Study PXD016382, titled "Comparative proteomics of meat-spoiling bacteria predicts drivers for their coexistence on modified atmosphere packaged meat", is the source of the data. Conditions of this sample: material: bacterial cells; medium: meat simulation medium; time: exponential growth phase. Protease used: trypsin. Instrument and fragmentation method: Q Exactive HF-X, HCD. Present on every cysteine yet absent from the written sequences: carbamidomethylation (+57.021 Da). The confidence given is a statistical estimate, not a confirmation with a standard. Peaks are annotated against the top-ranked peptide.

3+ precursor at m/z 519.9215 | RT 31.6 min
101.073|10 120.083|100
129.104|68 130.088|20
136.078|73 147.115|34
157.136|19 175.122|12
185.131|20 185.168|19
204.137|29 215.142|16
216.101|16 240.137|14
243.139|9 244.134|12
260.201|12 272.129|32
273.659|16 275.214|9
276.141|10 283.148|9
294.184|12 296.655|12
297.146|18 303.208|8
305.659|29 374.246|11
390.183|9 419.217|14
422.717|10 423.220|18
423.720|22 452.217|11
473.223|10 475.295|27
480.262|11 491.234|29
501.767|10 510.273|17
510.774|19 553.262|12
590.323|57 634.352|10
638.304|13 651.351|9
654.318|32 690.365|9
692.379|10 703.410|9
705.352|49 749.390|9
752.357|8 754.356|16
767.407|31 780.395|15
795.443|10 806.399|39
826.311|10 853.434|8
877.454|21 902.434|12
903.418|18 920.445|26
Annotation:
y1	147.115
y2	260.201
y3	374.246
y4	475.295
y5	590.323
y6	705.352
y7	806.399
y8	920.445
b2	276.141
b3	390.183
b4	491.234
b5	638.304
b6	752.357
y1-H2O	129.104
y1-NH3	130.088
y8-H2O	902.434
y8-NH3	903.418
y8-NH3 2+	452.217
b4-H2O	473.223
imm F	120.083
Candidate: M[Oxidation]KNTFNTDDTNLK
How sure: 0.99
Elemental formula: C64H104N18O25S
Precursor error: +18.3 ppm
Bonds covered: 11 of 12
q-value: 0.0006
Precursor neutral mass: 1556.743 Da
Residues whose order the peaks leave open: M1-K2